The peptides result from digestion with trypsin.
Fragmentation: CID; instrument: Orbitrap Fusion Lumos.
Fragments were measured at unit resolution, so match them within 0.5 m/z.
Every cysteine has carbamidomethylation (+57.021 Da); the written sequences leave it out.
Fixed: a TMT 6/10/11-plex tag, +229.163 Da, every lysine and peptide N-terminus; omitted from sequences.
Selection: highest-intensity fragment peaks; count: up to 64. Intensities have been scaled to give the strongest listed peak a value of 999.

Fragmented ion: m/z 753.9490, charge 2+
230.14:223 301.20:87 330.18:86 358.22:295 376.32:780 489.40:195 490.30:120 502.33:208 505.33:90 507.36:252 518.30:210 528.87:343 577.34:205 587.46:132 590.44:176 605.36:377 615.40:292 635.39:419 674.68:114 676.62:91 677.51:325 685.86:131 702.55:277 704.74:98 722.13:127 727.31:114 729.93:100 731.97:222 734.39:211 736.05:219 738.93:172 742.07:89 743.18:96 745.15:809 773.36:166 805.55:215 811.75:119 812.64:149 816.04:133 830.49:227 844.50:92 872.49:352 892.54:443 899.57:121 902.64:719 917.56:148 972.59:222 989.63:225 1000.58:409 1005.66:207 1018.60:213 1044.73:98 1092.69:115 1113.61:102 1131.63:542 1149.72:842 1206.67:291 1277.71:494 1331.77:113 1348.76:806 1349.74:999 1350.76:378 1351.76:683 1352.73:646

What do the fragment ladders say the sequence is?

The precursor ion (m/z 753.9490, charge 2+) has a neutral mass of 1505.883 Da.

y ions: C-terminus first, starting mass water plus a proton (19.018):
y1 376.32: +357.30 = K(+229.16)
y2 489.40: +113.08 = L/I
y3 590.44: +101.04 = T
y4 677.51: +87.07 = S
y5 805.55: +128.04 = Q
y6 892.54: +86.99 = S
y7 1005.66: +113.12 = L/I
y8 1092.69: +87.03 = S
y9 1149.72: +57.03 = G
Remaining mass between the last y ion and MH+: 357.17 = Q with the terminal +229.16

Beginning at a proton (1.007), read the b ions from the N-terminus:
b1 358.22: +357.21 = Q with the terminal +229.16
b3 502.33: +144.11 = a gap consistent with G + S
b4 615.40: +113.07 = L/I
b5 702.55: +87.15 = S
b6 830.49: +127.94 = Q
b7 917.56: +87.07 = S
b8 1018.60: +101.04 = T
b9 1131.63: +113.03 = L/I
Beyond the last b ion, up to the whole peptide (MH+, less water): 357.25 = K(+229.16)

The peptide matched here is QGSLSQSTLK; its mass is calculated as 1505.882 Da. Caveat: nothing in these steps tells L from I.

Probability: 0.99
Assignments:
* 1149.72 = y9
* 745.15 = p-H2O^2+
* 376.32 = y1
* 1131.63 = b9
* 892.54 = y6
* 1000.58 = b8-H2O
* 677.51 = y4
* 358.22 = b1
* 615.40 = b4
* 702.55 = b5
* 830.49 = b6
* 805.55 = y5
* 1018.60 = b8
* 502.33 = b3
* 1005.66 = y7
* 489.40 = y2
* 590.44 = y3
* 917.56 = b7
* 587.46 = a4
* 899.57 = b7-H2O
* 1092.69 = y8
* 1113.61 = b9-H2O
* 330.18 = a1